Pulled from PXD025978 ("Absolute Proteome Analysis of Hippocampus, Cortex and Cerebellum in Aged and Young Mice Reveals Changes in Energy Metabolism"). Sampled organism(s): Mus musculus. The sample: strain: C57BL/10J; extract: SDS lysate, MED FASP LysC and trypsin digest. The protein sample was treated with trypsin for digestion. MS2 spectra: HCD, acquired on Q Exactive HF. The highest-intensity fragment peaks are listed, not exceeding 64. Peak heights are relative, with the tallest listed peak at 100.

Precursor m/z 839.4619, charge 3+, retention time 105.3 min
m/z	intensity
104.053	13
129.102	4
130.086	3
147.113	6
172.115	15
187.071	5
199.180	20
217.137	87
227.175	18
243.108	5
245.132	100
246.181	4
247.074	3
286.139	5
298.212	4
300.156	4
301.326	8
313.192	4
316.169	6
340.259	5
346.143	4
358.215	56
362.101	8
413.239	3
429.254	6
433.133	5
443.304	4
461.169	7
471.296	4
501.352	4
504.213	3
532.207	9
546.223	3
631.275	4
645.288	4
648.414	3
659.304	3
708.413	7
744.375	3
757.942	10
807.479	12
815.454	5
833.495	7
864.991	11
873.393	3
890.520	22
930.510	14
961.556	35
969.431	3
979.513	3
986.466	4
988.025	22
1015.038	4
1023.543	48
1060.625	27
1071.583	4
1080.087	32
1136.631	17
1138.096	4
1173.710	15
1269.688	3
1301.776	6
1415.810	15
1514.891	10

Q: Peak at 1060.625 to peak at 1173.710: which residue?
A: The spacing comes out at 113.085. That corresponds to leucine or isoleucine (L/I), residue mass 113.084.

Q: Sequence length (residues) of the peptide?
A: Its length is 23 residues.

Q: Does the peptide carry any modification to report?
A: No, none.

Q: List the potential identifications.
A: MLLLADMDVVNQLVAGGQFRVVK
Confidence: 99%

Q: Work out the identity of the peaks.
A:
mz,ion
104.053,imm M
129.102,y1-H2O
130.086,y1-NH3
147.113,y1
187.071,int. AD
199.180,int. LL-CO
217.137,a2
227.175,int. LL
243.108,int. NQ
245.132,b2
246.181,y2
247.074,int. DM
298.212,int. LLA
300.156,int. LAD
340.259,int. LLL
346.143,int. MDV
358.215,b3
362.101,int. DMD
413.239,int. LLAD
443.304,a4
461.169,int. DMDV
471.296,b4
501.352,y4
648.414,y5
708.413,y13++
757.942,y14++
807.479,y15++
833.495,y7
864.991,y16++
890.520,y8
930.510,y17++
961.556,y9
979.513,y18-NH3++
988.025,y18++
1015.038,y19-NH3++
1023.543,y19++
1060.625,y10
1080.087,y20++
1136.631,y21++
1173.710,y11
1301.776,y12
1415.810,y13
1514.891,y14

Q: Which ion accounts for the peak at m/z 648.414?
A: The peak at m/z 648.414 belongs to y5, i.e. the last 5 residues (FRVVK), charge 1+.